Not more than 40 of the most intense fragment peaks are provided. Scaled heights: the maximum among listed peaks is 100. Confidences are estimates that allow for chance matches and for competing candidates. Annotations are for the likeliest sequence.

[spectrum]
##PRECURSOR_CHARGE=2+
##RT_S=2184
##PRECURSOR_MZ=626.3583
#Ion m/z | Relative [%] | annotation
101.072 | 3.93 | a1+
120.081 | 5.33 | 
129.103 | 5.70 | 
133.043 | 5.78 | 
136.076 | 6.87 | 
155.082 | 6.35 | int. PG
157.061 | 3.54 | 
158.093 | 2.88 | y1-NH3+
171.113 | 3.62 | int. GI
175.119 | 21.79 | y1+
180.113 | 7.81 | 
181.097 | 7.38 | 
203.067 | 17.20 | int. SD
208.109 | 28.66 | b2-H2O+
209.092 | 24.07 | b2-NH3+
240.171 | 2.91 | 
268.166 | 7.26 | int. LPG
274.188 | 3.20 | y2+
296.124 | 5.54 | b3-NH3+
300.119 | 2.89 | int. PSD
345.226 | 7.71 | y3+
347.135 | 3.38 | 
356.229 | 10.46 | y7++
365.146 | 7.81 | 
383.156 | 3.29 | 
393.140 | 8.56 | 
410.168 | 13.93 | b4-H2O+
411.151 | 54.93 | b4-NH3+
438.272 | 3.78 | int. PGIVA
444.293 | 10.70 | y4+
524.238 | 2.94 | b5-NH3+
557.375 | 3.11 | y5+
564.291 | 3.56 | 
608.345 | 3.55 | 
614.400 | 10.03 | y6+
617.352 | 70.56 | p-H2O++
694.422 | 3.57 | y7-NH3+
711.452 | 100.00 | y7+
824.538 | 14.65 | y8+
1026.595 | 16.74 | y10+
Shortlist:
1) QPSDLPGIVAVR	0.99
Elemental formula: C55H94N16O17
Theoretical neutral mass: 1250.6983 Da
Explained intensity: 86%
Bonds covered: 9 of 11
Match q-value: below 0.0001
Taxon: Mus musculus
Neutral mass: 1250.702 Da
Stretches of unproven order: Q1-P2, S3-D4

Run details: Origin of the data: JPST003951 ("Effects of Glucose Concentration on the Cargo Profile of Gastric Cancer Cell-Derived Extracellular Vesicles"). Sample origin: Mus musculus. The study asks how glucose availability shapes the cargo of extracellular vesicles released by gastric cancer cells. GAN-KP mouse gastric cancer cells were cultured in normal glucose, high glucose or long-term high glucose (a model of chronic diabetes), and EVs from the conditioned media were profiled by proteomics and transcriptomics. EVs isolated from conditioned media of GAN-KP cells; proteins analysed by LC-MS/MS on a Q Exactive and searched against SwissProt Mus musculus. Recorded for this sample: strain: GAN-KP gastric cancer cells; material: extracellular vesicles from conditioned medium. The digestion used trypsin. Acquired on Q Exactive.